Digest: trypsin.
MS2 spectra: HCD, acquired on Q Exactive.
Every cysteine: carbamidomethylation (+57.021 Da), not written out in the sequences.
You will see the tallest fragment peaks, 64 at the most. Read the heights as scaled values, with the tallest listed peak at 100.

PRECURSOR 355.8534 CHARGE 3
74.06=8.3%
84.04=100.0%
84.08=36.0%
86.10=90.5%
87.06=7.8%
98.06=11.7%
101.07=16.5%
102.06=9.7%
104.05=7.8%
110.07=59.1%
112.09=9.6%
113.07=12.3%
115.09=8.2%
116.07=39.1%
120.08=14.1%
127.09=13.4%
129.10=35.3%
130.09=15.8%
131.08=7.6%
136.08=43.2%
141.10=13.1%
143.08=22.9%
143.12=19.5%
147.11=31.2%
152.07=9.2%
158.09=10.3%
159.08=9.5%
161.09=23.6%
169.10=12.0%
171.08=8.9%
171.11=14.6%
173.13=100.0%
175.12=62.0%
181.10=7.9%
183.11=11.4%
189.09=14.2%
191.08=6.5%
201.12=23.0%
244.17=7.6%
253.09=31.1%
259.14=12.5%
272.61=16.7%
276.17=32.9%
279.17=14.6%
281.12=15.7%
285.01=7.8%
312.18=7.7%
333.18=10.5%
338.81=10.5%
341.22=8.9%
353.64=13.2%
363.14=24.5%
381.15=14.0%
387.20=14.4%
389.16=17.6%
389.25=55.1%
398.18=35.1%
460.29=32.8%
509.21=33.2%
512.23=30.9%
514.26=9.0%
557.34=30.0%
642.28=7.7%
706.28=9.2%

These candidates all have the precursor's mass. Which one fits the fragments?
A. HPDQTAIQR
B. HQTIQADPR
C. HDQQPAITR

Answer: C, HDQQPAITR. How many b and y ions does each candidate match? 1 for A, 2 for B and 10 for C.

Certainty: very strong, 99%
Interpreted peaks: 74.06 is T immonium, 84.04 is Q-NH3 immonium, 86.10 is L/I immonium, 101.07 is Q immonium, 110.07 is H immonium, 112.09 is R-NH3 immonium, 158.09 is y1-NH3, 175.12 is y1, 191.08 is b3 2+, 253.09 is b2, 259.14 is y2-NH3, 276.17 is y2, 279.17 is y5 2+, 363.14 is b3-H2O, 381.15 is b3, 389.25 is y3, 460.29 is y4, 509.21 is b4, 557.34 is y5